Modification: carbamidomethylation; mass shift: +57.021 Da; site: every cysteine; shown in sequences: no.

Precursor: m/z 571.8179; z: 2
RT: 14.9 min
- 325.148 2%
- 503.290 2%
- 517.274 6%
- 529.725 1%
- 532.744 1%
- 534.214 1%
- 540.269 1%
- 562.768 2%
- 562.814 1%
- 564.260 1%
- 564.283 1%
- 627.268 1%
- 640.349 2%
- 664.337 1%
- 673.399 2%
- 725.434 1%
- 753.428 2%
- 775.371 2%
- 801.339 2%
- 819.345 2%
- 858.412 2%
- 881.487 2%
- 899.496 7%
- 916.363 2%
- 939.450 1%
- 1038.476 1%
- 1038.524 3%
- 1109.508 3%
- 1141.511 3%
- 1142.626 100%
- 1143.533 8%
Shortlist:
1) SRPEAVIQSR	90%
Modifications: none
Precursor mass error: +0.8 ppm
Matched intensity: 71%
Bond coverage: 5 of 9
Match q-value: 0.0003
Source protein: LIM domain and actin-binding protein 1 (Lima1, Q9ERG0)
Protein positions: 132-141
Species: Mus musculus
Observed mass: 1141.621 Da
Termini: one end was not made by the enzyme
Interpreted peaks: 1142.626 [precursor] | 899.496 [y8] | 673.399 [y6] | 881.487 [b8] | 640.349 [b6] | 753.428 [b7] | 503.290 [y4] | 562.814 [precursor-H2O++] | 725.434 [a7]

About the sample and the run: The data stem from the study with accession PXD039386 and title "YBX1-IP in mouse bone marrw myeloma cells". This one is from Mus musculus. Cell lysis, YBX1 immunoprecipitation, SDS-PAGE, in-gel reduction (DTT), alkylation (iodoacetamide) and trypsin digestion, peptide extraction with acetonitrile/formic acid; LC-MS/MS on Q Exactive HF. Sample details: material: bone marrow myeloma cells; treatment: immunoprecipitation with anti-YBX1 antibody; extract: YBX1 immunoprecipitate, in-gel trypsin digest. Proteolysis: trypsin. The peptide ions were fragmented by CID; the mass spectrometer was Q Exactive HF.